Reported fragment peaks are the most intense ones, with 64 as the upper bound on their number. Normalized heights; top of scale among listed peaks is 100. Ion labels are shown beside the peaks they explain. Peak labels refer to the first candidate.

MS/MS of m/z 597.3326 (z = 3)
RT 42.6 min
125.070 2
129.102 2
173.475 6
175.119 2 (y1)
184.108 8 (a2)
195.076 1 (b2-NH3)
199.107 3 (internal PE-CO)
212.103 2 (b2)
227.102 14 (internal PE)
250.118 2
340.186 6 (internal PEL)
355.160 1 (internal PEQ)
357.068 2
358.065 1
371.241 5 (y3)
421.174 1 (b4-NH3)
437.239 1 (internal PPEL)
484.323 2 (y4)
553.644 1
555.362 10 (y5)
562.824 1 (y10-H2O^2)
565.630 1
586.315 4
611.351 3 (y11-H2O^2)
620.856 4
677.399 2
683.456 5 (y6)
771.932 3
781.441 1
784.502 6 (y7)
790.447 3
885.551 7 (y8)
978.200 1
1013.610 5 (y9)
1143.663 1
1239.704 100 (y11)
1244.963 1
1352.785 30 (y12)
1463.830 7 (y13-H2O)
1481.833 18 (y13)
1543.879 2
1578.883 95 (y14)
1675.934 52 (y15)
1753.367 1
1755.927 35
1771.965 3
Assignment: NPPELPEQTTKALPVR
Estimated confidence: 99%
Runners-up: nothing close
Mods: none | Formula: C79H132N22O25 | Monoisotopic mass: 1788.9734 Da | Backbone bonds with an ion: 13 of 15 | From protein: Kinase D-interacting substrate of 220 kDa (KIDINS220, Q9ULH0) | Protein's organism: Homo sapiens | Precursor neutral mass: 1788.976 Da

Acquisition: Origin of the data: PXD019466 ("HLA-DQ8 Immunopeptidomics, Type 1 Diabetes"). This sample is of Homo sapiens origin. Experimental condition: material: B lymphoblastoid cells (EBV-transformed), HLA-DQ8 immunopurified peptides; extract: anti-HLA-DQ immunoaffinity, acid elution. Which protease was used? None; the peptides were measured undigested. Spectra from Orbitrap Fusion.